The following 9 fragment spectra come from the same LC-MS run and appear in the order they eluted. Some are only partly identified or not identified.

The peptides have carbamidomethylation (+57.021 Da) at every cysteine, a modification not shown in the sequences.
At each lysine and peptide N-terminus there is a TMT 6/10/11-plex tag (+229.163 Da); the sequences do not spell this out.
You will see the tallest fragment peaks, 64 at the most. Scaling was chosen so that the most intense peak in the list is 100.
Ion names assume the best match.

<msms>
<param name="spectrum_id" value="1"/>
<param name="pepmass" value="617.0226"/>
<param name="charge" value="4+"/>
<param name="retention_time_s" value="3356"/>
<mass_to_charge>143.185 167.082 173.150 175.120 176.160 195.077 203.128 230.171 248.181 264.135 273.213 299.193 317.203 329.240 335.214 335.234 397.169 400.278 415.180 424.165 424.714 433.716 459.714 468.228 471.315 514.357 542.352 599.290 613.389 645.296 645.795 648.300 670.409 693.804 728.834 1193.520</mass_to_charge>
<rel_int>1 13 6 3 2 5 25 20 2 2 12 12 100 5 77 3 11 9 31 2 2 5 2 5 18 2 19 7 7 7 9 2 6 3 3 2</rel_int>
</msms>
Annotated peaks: y1 = 175.120, tag ion = 230.171, b1 = 329.240, b2 = 400.278, y7-H2O^2 = 424.714, y7^2 = 433.716, y8-H3PO4^2 = 468.228, b3 = 471.315, a4 = 514.357, b4 = 542.352, b5 = 613.389, y11-H3PO4^2 = 645.296, y11-H3PO4^2 13C = 645.795, b6 = 670.409
Putative IDs:
1. VAAAAGSGPS(ph)PPCS(ph)PGHDRER: very likely
2. VAAAAGS(ph)GPSPPCS(ph)PGHDRER: long shot
Localization is not certain.
Elemental formula: C92[13C]4H156N31[15N]O38P2S; Share of listed intensity explained: 27%; Organism: Mus musculus; Stretches of unproven order: S7-S14, P15-E20

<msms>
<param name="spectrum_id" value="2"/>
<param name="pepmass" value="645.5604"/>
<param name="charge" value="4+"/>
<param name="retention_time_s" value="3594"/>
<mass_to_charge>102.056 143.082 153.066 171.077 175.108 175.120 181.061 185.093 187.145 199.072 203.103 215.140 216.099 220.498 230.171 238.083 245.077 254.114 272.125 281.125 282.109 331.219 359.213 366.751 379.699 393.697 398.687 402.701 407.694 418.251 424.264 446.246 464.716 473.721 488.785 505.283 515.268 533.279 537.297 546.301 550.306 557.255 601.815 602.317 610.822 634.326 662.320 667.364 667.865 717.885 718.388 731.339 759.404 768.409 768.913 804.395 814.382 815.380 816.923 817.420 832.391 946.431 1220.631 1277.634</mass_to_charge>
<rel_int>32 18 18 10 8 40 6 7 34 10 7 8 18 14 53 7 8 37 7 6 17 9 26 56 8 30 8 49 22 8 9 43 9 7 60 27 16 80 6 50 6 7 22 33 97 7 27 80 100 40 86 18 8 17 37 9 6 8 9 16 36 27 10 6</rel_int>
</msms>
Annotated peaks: imm(E) = 102.056, int. TT-CO = 175.108, y1 = 175.120, int. TT-H2O = 185.093, int. TI-CO = 187.145, int. TT = 203.103, int. TI = 215.140, int. TN = 216.099, tag ion = 230.171, int. ED = 245.077, a1 = 331.219, b1 = 359.213, y4^2 = 366.751, a2 = 418.251, y5^2 = 424.264, b2 = 446.246, y6^2 = 488.785, a3 = 505.283, b3-H2O = 515.268, b3 = 533.279, y7-H2O^2 = 537.297, y7^2 = 546.301, y8-H2O^2 = 601.815, y8^2 = 610.822, a4 = 634.326, b4 = 662.320, y9^2 = 667.364, y9^2 13C = 667.865, y10^2 = 717.885, b5-H3PO4 = 731.339, y11-H2O^2 = 759.404, y11^2 = 768.409, y12-NH3^2 = 816.923, y12-NH3^2 13C = 817.420, b6-H3PO4 = 832.391, b7-H3PO4 = 946.431, y8 = 1220.631
Putative IDs:
1. ESSES(ph)TNTTIEDEDTKVR: very likely
2. ESSEST(ph)NTTIEDEDTKVR: long shot
Localization is not certain.
Elemental formula: C96[13C]8H174N25[15N]2O46P; Share of listed intensity explained: 70%; Organism: Mus musculus; Stretches of unproven order: S5-N7, T15-V17

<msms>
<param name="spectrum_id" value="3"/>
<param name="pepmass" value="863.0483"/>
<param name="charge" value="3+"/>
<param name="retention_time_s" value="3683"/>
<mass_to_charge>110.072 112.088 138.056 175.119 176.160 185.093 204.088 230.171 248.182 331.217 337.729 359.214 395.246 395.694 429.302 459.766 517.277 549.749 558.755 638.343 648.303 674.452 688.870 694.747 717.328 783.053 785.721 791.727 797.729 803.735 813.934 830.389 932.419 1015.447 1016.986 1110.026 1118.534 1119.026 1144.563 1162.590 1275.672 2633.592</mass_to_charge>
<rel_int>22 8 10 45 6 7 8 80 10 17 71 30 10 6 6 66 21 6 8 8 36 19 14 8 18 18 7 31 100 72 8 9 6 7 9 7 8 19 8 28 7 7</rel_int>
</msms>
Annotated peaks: imm(R-NH3) = 112.088, y1 = 175.119, tag ion = 230.171, a1 = 331.217, y4^2 = 337.729, b1 = 359.214, y5^2 = 395.246, int. AK = 429.302, y6^2 = 459.766, y7^2 = 517.277, y9^2 = 638.343, b4 = 648.303, y4 = 674.452, y10^2 = 688.870, b5-H3PO4 = 717.328, parent-H3PO4^3 = 830.389, b7-H3PO4 = 932.419, y8 = 1162.590, y9 = 1275.672
Putative IDs:
1. ESSDS(ph)TNT(ph)TIEDEDAKAR: toss-up
2. ESSDST(ph)NT(ph)TIEDEDAKAR: long shot
3. ESSDS(ph)TNTT(ph)IEDEDAKAR: long shot
4. ESSDS(ph)T(ph)NTTIEDEDAKAR: long shot
Localization is not certain.
Organism: Mus musculus

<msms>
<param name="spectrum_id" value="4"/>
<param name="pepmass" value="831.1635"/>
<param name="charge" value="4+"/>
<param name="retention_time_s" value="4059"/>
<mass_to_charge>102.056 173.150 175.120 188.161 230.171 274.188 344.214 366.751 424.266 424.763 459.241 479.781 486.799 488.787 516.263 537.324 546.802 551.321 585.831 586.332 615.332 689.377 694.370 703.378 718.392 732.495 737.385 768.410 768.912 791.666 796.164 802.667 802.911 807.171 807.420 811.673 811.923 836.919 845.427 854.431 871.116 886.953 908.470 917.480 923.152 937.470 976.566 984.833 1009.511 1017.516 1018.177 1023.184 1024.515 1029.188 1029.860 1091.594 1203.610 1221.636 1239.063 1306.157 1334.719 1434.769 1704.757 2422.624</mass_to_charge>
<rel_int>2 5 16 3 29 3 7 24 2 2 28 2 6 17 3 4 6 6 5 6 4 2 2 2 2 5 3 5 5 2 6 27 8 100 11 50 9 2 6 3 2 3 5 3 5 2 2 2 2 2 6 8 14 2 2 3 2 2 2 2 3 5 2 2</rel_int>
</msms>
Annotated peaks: imm(E) = 102.056, y1 = 175.120, tag ion = 230.171, y2 = 274.188, b1 = 344.214, y4^2 = 366.751, y5^2 = 424.266, b2 = 459.241, y6-H2O^2 = 479.781, b5^2 = 486.799, y6^2 = 488.787, b3 = 516.263, b6^2 = 551.321, b7-H3PO4^2 = 585.831, b7-H3PO4^2 13C = 586.332, b4 = 615.332, y4 = 732.495, b10-H3PO4^2 = 737.385, y11^2 = 768.410, y11^2 13C = 768.912, y6 = 976.566, y7 = 1091.594, y8-NH3 = 1203.610, y10 = 1434.769
Putative IDs:
1. NDGVKES(ph)SESTNTTIEDEDTKVR: likely
2. NDGVKESSES(ph)TNTTIEDEDTKVR: long shot
3. NDGVKESS(ph)ESTNTTIEDEDTKVR: long shot
Localization is not certain.
Organism: Mus musculus

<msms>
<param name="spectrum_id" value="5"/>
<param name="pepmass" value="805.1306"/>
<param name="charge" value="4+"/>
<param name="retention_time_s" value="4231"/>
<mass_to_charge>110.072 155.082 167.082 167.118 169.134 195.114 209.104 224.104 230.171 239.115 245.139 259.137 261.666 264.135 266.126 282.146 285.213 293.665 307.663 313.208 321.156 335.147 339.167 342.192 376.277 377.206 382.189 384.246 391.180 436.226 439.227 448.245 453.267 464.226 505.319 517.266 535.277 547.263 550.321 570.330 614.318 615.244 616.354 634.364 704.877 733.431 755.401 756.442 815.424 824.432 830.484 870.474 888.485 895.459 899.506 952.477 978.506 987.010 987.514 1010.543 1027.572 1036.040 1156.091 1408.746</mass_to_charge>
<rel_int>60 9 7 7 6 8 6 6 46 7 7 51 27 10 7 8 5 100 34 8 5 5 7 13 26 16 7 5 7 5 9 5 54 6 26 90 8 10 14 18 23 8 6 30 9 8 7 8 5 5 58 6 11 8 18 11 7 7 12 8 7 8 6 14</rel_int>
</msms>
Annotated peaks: imm(H) = 110.072, int. GP = 155.082, int. PP-CO = 167.118, int. PP = 195.114, int. AH = 209.104, tag ion = 230.171, int. HT = 239.115, int. PPS-H2O = 264.135, int. HQ = 266.126, int. PPS = 282.146, int. PPSG = 339.167, y1 = 376.277, b1 = 377.206, int. PFH = 382.189, b2-CH4SO = 384.246, b2 = 448.245, int. PSAAH = 464.226, y2 = 505.319, b3-H3PO4 = 517.266, b4-H3PO4 = 614.318, b3 = 615.244, y3-H2O = 616.354, y3 = 634.364, y10-H3PO4^2 = 704.877, y4 = 733.431, y11-H3PO4^2 = 755.401, y5 = 830.484, b7-H3PO4 = 895.459, y6-H3PO4 = 899.506, b8-H3PO4 = 952.477, y16-H3PO4^2 = 987.010, y16-H3PO4^2 13C = 987.514, y7-H3PO4 = 1027.572, y20-H3PO4^2 = 1156.091, y10-H3PO4 = 1408.746
Putative IDs:
1. M(ox)AS(ph)PPPSGPPSAAHTPFHQS(ph)PVEEK: near certain
Elemental formula: C130[13C]8H213N33[15N]2O47P2S; Share of listed intensity explained: 56%; Organism: Mus musculus; Stretches of unproven order: P4-S20

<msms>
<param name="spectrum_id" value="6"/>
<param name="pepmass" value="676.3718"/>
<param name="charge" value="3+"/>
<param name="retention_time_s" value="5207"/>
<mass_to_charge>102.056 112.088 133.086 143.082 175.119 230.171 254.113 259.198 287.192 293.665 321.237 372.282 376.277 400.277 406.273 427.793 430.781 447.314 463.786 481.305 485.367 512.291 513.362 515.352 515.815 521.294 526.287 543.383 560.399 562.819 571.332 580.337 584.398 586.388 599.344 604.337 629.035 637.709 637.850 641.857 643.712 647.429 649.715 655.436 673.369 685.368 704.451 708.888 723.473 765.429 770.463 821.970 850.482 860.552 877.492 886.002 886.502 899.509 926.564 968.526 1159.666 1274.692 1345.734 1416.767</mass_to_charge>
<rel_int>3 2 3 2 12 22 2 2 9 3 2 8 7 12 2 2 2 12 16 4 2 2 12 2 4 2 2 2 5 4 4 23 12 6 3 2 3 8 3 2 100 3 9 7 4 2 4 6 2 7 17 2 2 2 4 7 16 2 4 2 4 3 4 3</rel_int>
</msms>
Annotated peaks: imm(E) = 102.056, imm(R-NH3) = 112.088, int. AA = 143.082, y1 = 175.119, tag ion = 230.171, a1 = 259.198, b1 = 287.192, a2 = 372.282, b2 = 400.277, y6^2 = 430.781, y7^2 = 481.305, a3 = 485.367, b3 = 513.362, y2-NH3 = 515.352, y8-H3PO4^2 = 515.815, y9-H3PO4^2 = 580.337, b4 = 584.398, y3-NH3 = 586.388, y10-H3PO4^2 = 637.850, parent-H3PO4^3 = 643.712, b5 = 655.436, y11-H3PO4^2 = 673.369, y12-H3PO4^2 = 708.888, y13-H3PO4^2 = 765.429, b6 = 770.463, y14-H3PO4^2 = 821.970, y6 = 860.552, b7 = 899.509, b8-H3PO4 = 968.526, y9-H3PO4 = 1159.666, y10-H3PO4 = 1274.692, y11-H3PO4 = 1345.734, y12-H3PO4 = 1416.767
Putative IDs:
1. GILAADES(ph)TGSIAKR: very likely
2. GILAADEST(ph)GSIAKR: long shot
Localization is not certain.
Elemental formula: C78[13C]8H150N21[15N]2O30P; Share of listed intensity explained: 69%; Stretches of unproven order: G10-K14

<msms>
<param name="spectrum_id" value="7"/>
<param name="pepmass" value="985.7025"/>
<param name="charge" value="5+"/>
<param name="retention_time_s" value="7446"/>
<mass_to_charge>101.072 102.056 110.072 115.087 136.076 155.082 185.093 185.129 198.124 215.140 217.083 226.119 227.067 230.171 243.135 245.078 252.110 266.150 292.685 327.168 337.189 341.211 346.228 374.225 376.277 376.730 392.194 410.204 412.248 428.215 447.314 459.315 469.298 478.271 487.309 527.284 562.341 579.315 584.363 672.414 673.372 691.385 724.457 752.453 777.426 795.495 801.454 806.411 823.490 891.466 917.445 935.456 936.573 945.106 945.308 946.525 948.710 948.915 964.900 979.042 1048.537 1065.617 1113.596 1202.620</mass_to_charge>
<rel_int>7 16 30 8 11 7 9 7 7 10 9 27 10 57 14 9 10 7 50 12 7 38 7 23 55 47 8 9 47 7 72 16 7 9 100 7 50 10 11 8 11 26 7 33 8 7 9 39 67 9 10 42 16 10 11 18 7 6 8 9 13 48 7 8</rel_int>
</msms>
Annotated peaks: no ion series assigned
Putative IDs: not identified

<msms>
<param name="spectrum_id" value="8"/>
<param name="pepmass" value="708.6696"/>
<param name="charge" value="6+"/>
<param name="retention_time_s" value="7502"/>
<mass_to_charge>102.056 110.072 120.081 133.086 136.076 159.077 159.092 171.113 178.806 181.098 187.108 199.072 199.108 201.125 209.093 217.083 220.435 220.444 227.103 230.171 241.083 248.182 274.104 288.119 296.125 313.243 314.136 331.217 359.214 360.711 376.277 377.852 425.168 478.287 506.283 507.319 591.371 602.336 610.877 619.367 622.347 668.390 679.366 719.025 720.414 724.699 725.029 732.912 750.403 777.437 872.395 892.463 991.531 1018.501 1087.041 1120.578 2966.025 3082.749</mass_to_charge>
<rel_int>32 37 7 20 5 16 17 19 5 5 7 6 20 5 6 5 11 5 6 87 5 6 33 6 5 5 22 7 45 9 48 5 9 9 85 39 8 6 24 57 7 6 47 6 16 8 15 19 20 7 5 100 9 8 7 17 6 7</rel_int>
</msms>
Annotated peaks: imm(E) = 102.056, imm(H) = 110.072, imm(F) = 120.081, int. TG = 159.077, imm(W) = 159.092, int. PT-CO = 171.113, int. PT-H2O = 181.098, int. TD-H2O = 199.072, int. PT = 199.108, int. EP-H2O = 209.093, int. TD = 217.083, int. EP = 227.103, tag ion = 230.171, int. TGD = 274.104, int. TDA = 288.119, int. PTD-H2O = 296.125, int. PTD = 314.136, a1 = 331.217, b1 = 359.214, y1 = 376.277, a2 = 478.287, b2 = 506.283, y2 = 507.319, a3 = 591.371, int. EDK = 602.336, y7^2 = 610.877, b3 = 619.367, y3 = 622.347, y8^2 = 668.390, y4 = 679.366, b4 = 720.414, y9^2 = 732.912, y5 = 750.403, b5 = 777.437, b6 = 892.463, b7 = 991.531, y14-NH3^2 = 1018.501, b8 = 1120.578
Putative IDs:
1. EFITGDVEPTDAES(ph)AWHSENEEEDKLAGDMK: long shot
2. EFITGDVEPTDAESAWHS(ph)ENEEEDKLAGDMK: long shot
3. EFITGDVEPT(ph)DAESAWHSENEEEDKLAGDMK: long shot
Localization is not certain.
Organism: Mus musculus

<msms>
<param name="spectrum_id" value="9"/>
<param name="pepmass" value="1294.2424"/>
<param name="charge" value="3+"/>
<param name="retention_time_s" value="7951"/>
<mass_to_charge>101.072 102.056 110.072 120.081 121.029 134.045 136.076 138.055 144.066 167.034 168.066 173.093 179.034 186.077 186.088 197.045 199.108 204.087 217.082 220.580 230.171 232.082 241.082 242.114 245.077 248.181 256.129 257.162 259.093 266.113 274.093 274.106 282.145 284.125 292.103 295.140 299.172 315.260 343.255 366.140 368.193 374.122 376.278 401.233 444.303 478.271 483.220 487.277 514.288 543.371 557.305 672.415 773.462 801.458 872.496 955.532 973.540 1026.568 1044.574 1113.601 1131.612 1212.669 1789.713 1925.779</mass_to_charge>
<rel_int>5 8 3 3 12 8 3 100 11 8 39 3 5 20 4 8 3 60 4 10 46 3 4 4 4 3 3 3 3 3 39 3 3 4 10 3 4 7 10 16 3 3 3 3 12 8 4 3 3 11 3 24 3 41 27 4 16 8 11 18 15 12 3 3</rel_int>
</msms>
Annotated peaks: imm(Q) = 101.072, imm(E) = 102.056, y1 = 134.045, tag ion = 230.171, int. SEG = 274.106, int. GLQ = 299.172, a1 = 315.260, b1 = 343.255, int. DEE = 374.122, b2 = 444.303, b3 = 543.371, b4 = 672.415, a5 = 773.462, b5 = 801.458, b6 = 872.496, b7-H2O = 955.532, b7 = 973.540, b8-H2O = 1026.568, b8 = 1044.574, b9-H2O = 1113.601, b9 = 1131.612, b10-H2O = 1212.669
Putative IDs:
1. LTVEEATASVSEGGGLQGISMKDS(ph)DEEDEEDD: long shot
2. LTVEEATASVSEGGGLQGIS(ph)MKDSDEEDEEDD: long shot
3. LTVEEATAS(ph)VSEGGGLQGISMKDSDEEDEEDD: long shot
4. LTVEEATASVS(ph)EGGGLQGISMKDSDEEDEEDD: long shot
Localization is not certain.
Organism: Mus musculus

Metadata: Derived from Mus musculus. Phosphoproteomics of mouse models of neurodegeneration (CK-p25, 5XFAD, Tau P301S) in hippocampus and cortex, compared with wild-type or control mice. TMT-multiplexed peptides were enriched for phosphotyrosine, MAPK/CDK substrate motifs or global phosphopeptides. Experimental condition: method: TMT labelled, phosphopeptide enrichment, LC-MS/MS. Proteolytic enzyme: trypsin. Ions fragmented via HCD.